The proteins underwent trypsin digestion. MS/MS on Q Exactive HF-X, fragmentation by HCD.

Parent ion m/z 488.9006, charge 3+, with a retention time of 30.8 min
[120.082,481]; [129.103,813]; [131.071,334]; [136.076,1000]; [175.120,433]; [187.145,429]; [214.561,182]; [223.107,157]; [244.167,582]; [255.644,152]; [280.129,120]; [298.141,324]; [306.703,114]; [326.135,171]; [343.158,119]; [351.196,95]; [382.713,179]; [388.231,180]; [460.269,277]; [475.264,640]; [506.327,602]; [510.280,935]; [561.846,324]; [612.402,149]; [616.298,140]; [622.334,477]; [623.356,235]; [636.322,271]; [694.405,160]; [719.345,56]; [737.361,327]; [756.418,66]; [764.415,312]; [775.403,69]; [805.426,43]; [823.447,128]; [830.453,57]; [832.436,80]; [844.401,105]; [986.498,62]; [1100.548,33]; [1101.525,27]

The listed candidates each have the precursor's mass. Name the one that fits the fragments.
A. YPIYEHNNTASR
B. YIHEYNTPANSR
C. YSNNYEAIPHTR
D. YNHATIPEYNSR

C: YSNNYEAIPHTR. Matched b and y fragment ions: 1 for A, 1 for B, 8 for C and 1 for D.

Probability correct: 0.99
Peak assignments: Y immonium (136.076) | y4 (510.280) | y1 (175.120) | y5 (623.356) | y6 (694.405) | a2 (223.107) | y4++ (255.644) | y7 (823.447) | y8 (986.498) | y7-H2O (805.426) | y9 (1100.548)
Another precursor seems to contribute: KKEDDLDFSNVR, charge 3, m/z 489.25; its peaks: y3 (388.231) | y4 (475.264) | b5 (616.298) | y5 (622.334) | y6 (737.361)